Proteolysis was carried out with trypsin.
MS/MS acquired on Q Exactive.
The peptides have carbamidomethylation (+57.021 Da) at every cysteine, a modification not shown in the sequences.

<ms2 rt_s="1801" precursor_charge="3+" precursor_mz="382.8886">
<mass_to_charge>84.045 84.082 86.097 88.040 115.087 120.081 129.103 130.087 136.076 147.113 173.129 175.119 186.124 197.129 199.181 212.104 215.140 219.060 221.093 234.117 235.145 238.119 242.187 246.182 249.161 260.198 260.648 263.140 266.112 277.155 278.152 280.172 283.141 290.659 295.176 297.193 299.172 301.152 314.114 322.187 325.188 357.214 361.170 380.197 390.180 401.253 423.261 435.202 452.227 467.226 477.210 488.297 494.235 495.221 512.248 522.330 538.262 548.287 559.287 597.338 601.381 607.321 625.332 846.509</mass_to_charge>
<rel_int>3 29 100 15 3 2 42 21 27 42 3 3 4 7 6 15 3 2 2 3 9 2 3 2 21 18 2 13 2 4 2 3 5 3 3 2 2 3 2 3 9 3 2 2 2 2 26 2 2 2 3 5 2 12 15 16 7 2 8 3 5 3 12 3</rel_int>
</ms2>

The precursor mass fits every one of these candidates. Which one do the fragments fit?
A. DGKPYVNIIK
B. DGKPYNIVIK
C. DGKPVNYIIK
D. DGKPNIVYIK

D fits best.

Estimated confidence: 99%
Annotation:
- 84.082: immonium K-NH3
- 86.097: immonium L/I
- 88.040: a1
- 129.103: y1-H2O
- 130.087: y1-NH3
- 136.076: immonium Y
- 147.113: y1
- 186.124: int GK
- 212.104: int PN
- 235.145: int VY-CO
- 242.187: y2-H2O
- 249.161: int YI-CO
- 260.198: y2
- 263.140: int VY
- 277.155: int YI
- 283.141: b3-H2O
- 301.152: b3
- 325.188: int PNI
- 380.197: b4-H2O
- 423.261: y3
- 494.235: b5-H2O
- 495.221: b5-NH3
- 512.248: b5
- 522.330: y4
- 597.338: a6
- 607.321: b6-H2O
- 625.332: b6
- 846.509: y7